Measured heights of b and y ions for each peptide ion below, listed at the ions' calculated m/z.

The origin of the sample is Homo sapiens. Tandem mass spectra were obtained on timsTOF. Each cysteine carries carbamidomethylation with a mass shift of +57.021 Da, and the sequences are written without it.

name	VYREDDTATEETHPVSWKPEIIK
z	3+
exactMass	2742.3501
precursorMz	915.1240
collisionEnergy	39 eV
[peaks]
m/z:599.376 | abundance:21 | annotation:y5
m/z:667.385 | abundance:35 | annotation:y11(2+)
m/z:727.471 | abundance:24 | annotation:y6
m/z:774.334 | abundance:100 | annotation:b13(2+)
m/z:822.860 | abundance:49 | annotation:b14(2+)
m/z:872.395 | abundance:52 | annotation:b15(2+)
m/z:915.911 | abundance:15 | annotation:b16(2+)
m/z:983.518 | abundance:36 | annotation:y17(2+)
m/z:1000.583 | abundance:51 | annotation:y8
m/z:1072.998 | abundance:55 | annotation:b18(2+)
m/z:1196.704 | abundance:41 | annotation:y10
m/z:1410.602 | abundance:19 | annotation:b12

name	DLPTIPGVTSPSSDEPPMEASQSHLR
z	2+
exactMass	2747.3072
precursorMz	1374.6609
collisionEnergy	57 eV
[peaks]
m/z:427.219 | abundance:76 | annotation:b4
m/z:512.294 | abundance:36 | annotation:y4
m/z:793.445 | abundance:11 | annotation:b8
m/z:798.422 | abundance:100 | annotation:y7
m/z:894.493 | abundance:64 | annotation:b9
m/z:981.525 | abundance:54 | annotation:b10
m/z:1252.610 | abundance:43 | annotation:y11
m/z:1252.642 | abundance:29 | annotation:b13
m/z:1496.680 | abundance:47 | annotation:y13

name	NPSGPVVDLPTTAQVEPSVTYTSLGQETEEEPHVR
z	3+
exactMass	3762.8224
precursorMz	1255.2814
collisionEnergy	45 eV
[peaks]
m/z:356.156 | abundance:64 | annotation:b4
m/z:637.342 | abundance:8 | annotation:y5
m/z:766.373 | abundance:42 | annotation:b8
m/z:879.457 | abundance:100 | annotation:b9
m/z:1080.016 | abundance:42 | annotation:y19(2+)
m/z:1443.194 | abundance:28 | annotation:y26(2+)

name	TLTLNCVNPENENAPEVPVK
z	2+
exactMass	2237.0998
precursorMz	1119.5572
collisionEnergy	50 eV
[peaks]
m/z:215.139 | abundance:100 | annotation:b2
m/z:316.187 | abundance:66 | annotation:b3
m/z:343.234 | abundance:37 | annotation:y3
m/z:429.271 | abundance:74 | annotation:b4
m/z:442.302 | abundance:73 | annotation:y4
m/z:543.314 | abundance:42 | annotation:b5
m/z:571.345 | abundance:22 | annotation:y5
m/z:668.398 | abundance:45 | annotation:y6
m/z:703.344 | abundance:43 | annotation:b6
m/z:739.435 | abundance:60 | annotation:y7
m/z:802.413 | abundance:69 | annotation:b7
m/z:853.478 | abundance:72 | annotation:y8
m/z:916.456 | abundance:41 | annotation:b8
m/z:982.520 | abundance:32 | annotation:y9
m/z:1096.563 | abundance:56 | annotation:y10
m/z:1225.606 | abundance:37 | annotation:y11
m/z:1322.659 | abundance:49 | annotation:y12
m/z:1385.637 | abundance:59 | annotation:b12
m/z:1535.770 | abundance:46 | annotation:y14

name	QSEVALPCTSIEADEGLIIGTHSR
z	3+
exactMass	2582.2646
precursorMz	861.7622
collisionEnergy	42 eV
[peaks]
m/z:444.209 | abundance:43 | annotation:b4
m/z:500.258 | abundance:34 | annotation:y4
m/z:515.246 | abundance:49 | annotation:b5
m/z:557.279 | abundance:39 | annotation:y5
m/z:628.330 | abundance:31 | annotation:b6
m/z:670.363 | abundance:34 | annotation:y6
m/z:699.355 | abundance:29 | annotation:y13(2+)
m/z:725.383 | abundance:44 | annotation:b7
m/z:783.447 | abundance:73 | annotation:y7
m/z:896.531 | abundance:16 | annotation:y8
m/z:929.952 | abundance:27 | annotation:y17(2+)
m/z:953.553 | abundance:51 | annotation:y9
m/z:978.478 | abundance:100 | annotation:y18(2+)
m/z:1035.020 | abundance:44 | annotation:y19(2+)
m/z:1082.595 | abundance:18 | annotation:y10

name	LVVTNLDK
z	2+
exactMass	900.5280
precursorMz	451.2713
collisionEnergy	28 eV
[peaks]
m/z:375.224 | abundance:44 | annotation:y3
m/z:489.267 | abundance:17 | annotation:y4
m/z:527.319 | abundance:34 | annotation:b5
m/z:590.314 | abundance:71 | annotation:y5
m/z:689.383 | abundance:100 | annotation:y6
m/z:755.430 | abundance:24 | annotation:b7
m/z:788.451 | abundance:80 | annotation:y7

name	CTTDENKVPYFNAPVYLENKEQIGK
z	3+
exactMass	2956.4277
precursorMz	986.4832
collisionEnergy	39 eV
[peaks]
m/z:445.277 | abundance:55 | annotation:y4
m/z:478.160 | abundance:51 | annotation:b4
m/z:607.203 | abundance:44 | annotation:b5
m/z:702.414 | abundance:44 | annotation:y6
m/z:709.388 | abundance:59 | annotation:y12(2+)
m/z:744.906 | abundance:80 | annotation:y13(2+)
m/z:770.840 | abundance:39 | annotation:b13(2+)
m/z:816.457 | abundance:30 | annotation:y7
m/z:875.462 | abundance:60 | annotation:y15(2+)
m/z:948.409 | abundance:100 | annotation:b8
m/z:950.433 | abundance:57 | annotation:b16(2+)
m/z:1005.520 | abundance:98 | annotation:y17(2+)
m/z:1006.975 | abundance:50 | annotation:b17(2+)
m/z:1221.647 | abundance:37 | annotation:y10
m/z:1257.086 | abundance:63 | annotation:b21(2+)
m/z:1488.806 | abundance:20 | annotation:y13